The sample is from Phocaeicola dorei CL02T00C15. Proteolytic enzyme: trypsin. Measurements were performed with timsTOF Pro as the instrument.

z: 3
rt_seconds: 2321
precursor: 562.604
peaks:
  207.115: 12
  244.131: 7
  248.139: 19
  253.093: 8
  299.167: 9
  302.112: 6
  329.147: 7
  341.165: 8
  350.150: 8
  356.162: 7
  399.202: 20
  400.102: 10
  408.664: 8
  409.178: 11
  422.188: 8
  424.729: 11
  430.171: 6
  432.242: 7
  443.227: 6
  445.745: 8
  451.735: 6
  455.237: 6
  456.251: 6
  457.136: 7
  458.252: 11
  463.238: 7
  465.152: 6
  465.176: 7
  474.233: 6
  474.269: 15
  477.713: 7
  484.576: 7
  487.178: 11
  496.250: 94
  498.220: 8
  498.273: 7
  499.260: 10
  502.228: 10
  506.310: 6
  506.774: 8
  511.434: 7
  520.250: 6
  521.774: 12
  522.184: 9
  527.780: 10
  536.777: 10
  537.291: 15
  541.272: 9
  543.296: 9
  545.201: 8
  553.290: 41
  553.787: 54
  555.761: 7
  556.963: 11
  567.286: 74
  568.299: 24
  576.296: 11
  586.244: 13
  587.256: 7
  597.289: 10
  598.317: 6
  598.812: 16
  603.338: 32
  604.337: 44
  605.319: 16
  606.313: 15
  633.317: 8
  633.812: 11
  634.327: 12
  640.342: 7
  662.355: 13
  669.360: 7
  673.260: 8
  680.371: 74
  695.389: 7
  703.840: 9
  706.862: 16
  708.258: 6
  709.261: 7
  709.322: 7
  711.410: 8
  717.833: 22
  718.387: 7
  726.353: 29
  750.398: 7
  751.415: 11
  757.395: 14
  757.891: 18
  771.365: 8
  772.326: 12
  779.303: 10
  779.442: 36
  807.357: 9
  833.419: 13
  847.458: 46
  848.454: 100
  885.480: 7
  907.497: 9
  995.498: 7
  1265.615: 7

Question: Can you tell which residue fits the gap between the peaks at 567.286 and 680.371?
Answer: Spacing 113.085 -> leucine or isoleucine (L/I), residue mass 113.084.

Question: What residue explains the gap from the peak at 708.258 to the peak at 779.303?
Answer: It works out to 71.045, which fits alanine (A) (residue mass 71.037).

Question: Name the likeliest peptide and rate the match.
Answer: AYWDDGAQVLAPHDK
Est. probability: 0.99

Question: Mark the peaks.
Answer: 207.115 is a2 | 244.131 is y2-H2O | 399.202 is y3 | 445.745 is y8-NH3++ | 465.176 is int(YWD) | 496.250 is y4 | 567.286 is y5 | 633.317 is y12++ | 662.355 is y6-H2O | 680.371 is y6 | 703.840 is b13-H2O++ | 708.258 is b6 | 717.833 is y13-NH3++ | 726.353 is y13++ | 779.303 is b7 | 779.442 is y7 | 907.497 is y8 | 1265.615 is y12